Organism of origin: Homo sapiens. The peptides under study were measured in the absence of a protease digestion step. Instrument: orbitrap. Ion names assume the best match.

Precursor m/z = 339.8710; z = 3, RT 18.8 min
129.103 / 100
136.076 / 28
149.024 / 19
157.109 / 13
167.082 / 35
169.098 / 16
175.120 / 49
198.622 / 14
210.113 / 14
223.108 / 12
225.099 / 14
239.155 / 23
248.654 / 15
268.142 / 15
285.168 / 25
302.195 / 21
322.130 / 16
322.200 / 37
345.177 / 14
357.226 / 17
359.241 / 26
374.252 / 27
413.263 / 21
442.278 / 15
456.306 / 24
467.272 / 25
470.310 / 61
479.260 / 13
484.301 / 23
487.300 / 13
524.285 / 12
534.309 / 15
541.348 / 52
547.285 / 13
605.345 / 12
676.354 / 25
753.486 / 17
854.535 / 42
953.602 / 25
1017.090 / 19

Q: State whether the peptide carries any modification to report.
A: Reportable modification: yes; oxidation on M7.

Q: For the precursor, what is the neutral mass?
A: That works out to 1016.591 Da: (m/z − 1.00728) × 3.

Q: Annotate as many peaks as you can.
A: [(534.31, "y4+"), (605.35, "y5+ +A"), (285.17, "b2+ +RQ"), (413.26, "b3+ +K"), (484.30, "b4+ +A"), (753.49, "b6+ +LR"), (357.23, "y3-CH4SO+"), (470.31, "y4-CH4SO+"), (541.35, "y5-CH4SO+"), (268.14, "b2-NH3+"), (198.62, "b3-NH3++"), (467.27, "b4-NH3+"), (456.31, "a4+")]

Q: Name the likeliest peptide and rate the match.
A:
- RQKALRM(+15.99)V: 0.99

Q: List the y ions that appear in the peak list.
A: y4 and y5.

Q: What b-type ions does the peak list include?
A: b2, b3, b4 and b6.

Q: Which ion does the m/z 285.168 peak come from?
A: The signal at m/z 285.168 is annotated b2+: the first 2 residues (RQ), charge 1+.